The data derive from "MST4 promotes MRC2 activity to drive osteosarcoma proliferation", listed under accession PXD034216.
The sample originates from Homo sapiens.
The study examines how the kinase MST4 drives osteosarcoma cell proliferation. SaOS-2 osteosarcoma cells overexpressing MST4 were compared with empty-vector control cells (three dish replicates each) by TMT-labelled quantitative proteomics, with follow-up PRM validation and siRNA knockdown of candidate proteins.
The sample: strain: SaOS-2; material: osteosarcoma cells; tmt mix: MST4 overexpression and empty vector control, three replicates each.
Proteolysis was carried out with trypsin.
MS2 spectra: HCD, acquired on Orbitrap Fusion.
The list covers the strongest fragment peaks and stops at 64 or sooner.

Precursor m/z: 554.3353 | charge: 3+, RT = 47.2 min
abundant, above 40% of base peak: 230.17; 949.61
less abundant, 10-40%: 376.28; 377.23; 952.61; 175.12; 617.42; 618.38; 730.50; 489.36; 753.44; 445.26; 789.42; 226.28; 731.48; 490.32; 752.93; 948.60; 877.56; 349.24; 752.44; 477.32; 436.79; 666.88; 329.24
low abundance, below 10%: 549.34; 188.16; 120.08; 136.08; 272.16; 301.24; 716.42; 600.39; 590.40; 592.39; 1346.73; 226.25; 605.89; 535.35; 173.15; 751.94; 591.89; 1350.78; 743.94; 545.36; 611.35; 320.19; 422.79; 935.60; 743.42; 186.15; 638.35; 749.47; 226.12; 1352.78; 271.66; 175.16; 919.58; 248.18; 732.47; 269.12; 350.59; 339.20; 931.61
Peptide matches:
#1 [TMT6plex]-VWK[TMT6plex]PQLFER 0.90
Modified residues: a TMT 6/10/11-plex tag on the N-terminus and a TMT 6/10/11-plex tag on K3 | Calculated monoisotopic mass: 1659.9866 Da | Explained intensity: 28% | Bond coverage: 5 of 8 | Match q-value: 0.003 | Protein match: Large ribosomal subunit protein bL28m (MRPL28, Q13084) | Residues: 104-112 | Taxon: Homo sapiens | Neutral mass: 1659.984 Da
Fragment annotation: 230.17 is tag ion, 175.12 is y1, 789.42 is y6, 436.79 is b3 2+, 666.88 is y8 2+, 329.24 is b1, 549.34 is b5 2+, 120.08 is imm F, 301.24 is a1, 605.89 is b6 2+, 743.94 is b8 2+, 226.12 is y3 2+